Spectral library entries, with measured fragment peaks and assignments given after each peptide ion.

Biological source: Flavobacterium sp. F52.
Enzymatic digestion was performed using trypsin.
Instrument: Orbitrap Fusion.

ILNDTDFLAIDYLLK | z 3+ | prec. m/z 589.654
764.452,1000 y6
835.493,750 y7
651.373,433 y5
672.329,348 b6
446.151,327 NDTD internal
820.384,321
463.219,253 AIDY internal
364.151,219 TDF internal
673.324,195
585.280,189
300.155,174 AID internal
580.821,170
802.358,166 b7-NH3
490.230,136
734.923,136
337.153,132
474.781,130
654.338,123
792.440,123
536.345,121 y4
745.393,121
569.265,119
649.931,119
687.332,119
381.246,117
385.678,117
445.229,117
538.297,115
505.264,113 IDYL internal
559.239,110
948.575,110 y8
438.719,108
501.194,108
591.800,104
661.404,104
666.812,104
301.203,102
430.201,102
581.809,102
373.281,100 y3
450.245,100
819.378,96 b7
813.451,93
874.602,93
480.189,91
508.320,91
699.360,91
914.716,91
638.382,89
723.389,89
284.188,87
672.416,87
675.319,85
783.925,85
561.319,83
575.246,83
583.305,83
411.295,81
742.309,81
410.173,79
621.243,79
260.194,76 y2
1078.613,76 y9-NH3
377.192,74
Confidence: high

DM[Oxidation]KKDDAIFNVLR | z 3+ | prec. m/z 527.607
648.380,1000 y5
501.313,469 y4
453.223,242
820.347,185 b7
387.269,116 y3
512.279,72
631.354,69 y5-NH3
756.353,66 b7-CH4SO
761.467,63 y6
558.288,59
444.717,56
421.222,49
396.678,45
411.179,45
677.837,44
410.676,41 b7(2+)
659.350,38
397.254,36
933.432,36 b8
802.336,36 b7-H2O
395.705,35
324.697,34 y5(2+)
375.161,34 b6(2+)
412.710,34
846.496,32
749.312,32 b6
520.266,31
378.679,30
660.376,29 y11(2+)+i
522.265,29
500.603,29
467.223,28 b8(2+)
519.271,28
560.296,28
869.433,28 b8-CH4SO
522.310,28
489.276,26
672.363,26
443.211,25
529.247,25
621.297,25
659.871,25 y11(2+)
728.354,24
832.505,24 y7
521.607,24 parent-H2O(3+)
518.733,23
511.243,23
344.155,23
470.192,22
505.264,22
685.312,22 b6-CH4SO
773.442,21
506.274,21 parent-CH4SO(3+)
541.268,21
633.360,20
262.119,20 FN internal
458.220,20 b8-H2O(2+)
510.238,20
612.788,20
541.227,19
458.240,19
495.268,19
519.253,19 b4
505.165,18
Confidence: high

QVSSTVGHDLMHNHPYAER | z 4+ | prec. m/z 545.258
635.310,1000 y5
540.754,333 parent-H2O(4+)
621.957,320 y16(3+)
536.750,304
650.968,291 y17(3+)
789.358,261
692.814,205
634.289,202
691.815,200 y11(2+)
644.966,180
540.999,172 parent-NH3(4+)
622.620,166
634.303,151 y10(2+)
541.508,150
507.908,142
695.323,141 b13-NH3(2+)
526.904,140
514.229,139
886.411,139 y7
503.233,135 y8-H2O(2+)
318.662,132
788.859,132 y13(2+)
310.118,131
461.204,128 PYAE internal
772.372,125 y6
512.237,122 y8(2+)
504.279,119
536.249,119
593.282,118
510.222,111
525.236,109
447.703,107 b9-NH3(2+)
586.935,105
514.913,98
604.300,98
386.690,96 y6(2+)
560.268,96
615.294,95
760.344,95 y12(2+)
679.349,93
781.332,90
539.281,89
709.325,89
463.543,88
478.225,87
539.253,85
528.734,84
448.185,83
646.624,83
649.370,83
621.546,82
590.274,81
609.942,81
645.358,80
507.596,79
558.223,79
838.385,79 y14(2+)
523.207,77
580.288,77
298.140,76 b3-NH3
480.202,76
566.262,76
648.378,74
784.366,73
Confidence: high

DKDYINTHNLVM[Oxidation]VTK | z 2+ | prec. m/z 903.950
871.952,1000 parent-CH4SO(2+)
895.947,626 parent-NH3(2+)+i
895.447,386 parent-NH3(2+)
894.926,258
724.881,240 y12(2+)
822.900,204
896.964,194
846.446,193 y14(2+)
830.901,188 b14(2+)
896.893,183
628.286,181
731.346,181 b6-H2O
873.935,172
248.162,155 y2
784.391,154
593.329,142 y5
725.393,134
1122.550,134
767.859,131
494.274,126
886.923,126
897.437,123
548.243,121
195.115,111
586.310,111
875.918,109
347.230,108 y3
780.414,106
475.290,103
776.362,101
798.423,101
886.445,101
452.249,98
454.267,98
353.157,96
819.441,95
458.252,93
645.291,93
691.312,93
826.380,92
445.205,88
531.270,85
535.231,85
712.338,85
775.369,85
882.096,85
530.331,83
840.415,83
772.353,82
797.908,80
735.440,78
749.354,78 b6
643.830,77
856.376,77
876.462,77
1015.410,77
561.274,75
796.406,75
958.519,75
364.147,74
643.318,74
648.338,74
782.391,72 y13(2+)
789.384,72
Confidence: high

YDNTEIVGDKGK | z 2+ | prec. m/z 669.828
661.317,1000 parent-NH3(2+)
716.427,869 y7
504.277,857 y5
603.344,840 y6
530.783,584 y10(2+)
845.470,520 y8
588.299,488 y11(2+)
660.827,417 parent-H2O(2+)
623.227,346 b5
619.279,329
946.519,304 y9
494.187,266 b4
769.311,251
605.220,238 b5-H2O
868.379,227
522.278,201 y10-NH3(2+)
279.100,173 b2
393.138,171 b3
736.316,160 b6
579.787,155 y11-NH3(2+)
521.774,155 y10-H2O(2+)
652.311,150
1061.563,149
662.280,144
567.255,136
1175.590,132 y11
460.164,127 DNTE internal
652.799,122
449.162,121
610.269,117
828.466,117
682.279,114
557.295,114
639.307,113
370.172,112
466.195,105 a4
1060.558,105 y10
352.162,103
718.299,102 b6-H2O
854.393,102
477.163,97 b4-NH3
332.226,97 y3
630.810,97
453.206,95
473.761,93 y9(2+)
486.267,92 y5-H2O
486.285,88
1007.430,84 b9
630.295,84
638.804,84
643.799,82
451.227,80
652.284,78
720.290,74
948.530,74
556.234,72
627.326,72
573.709,69
611.259,69
647.324,69
836.383,68
717.471,67
1054.558,66
655.323,64
Confidence: high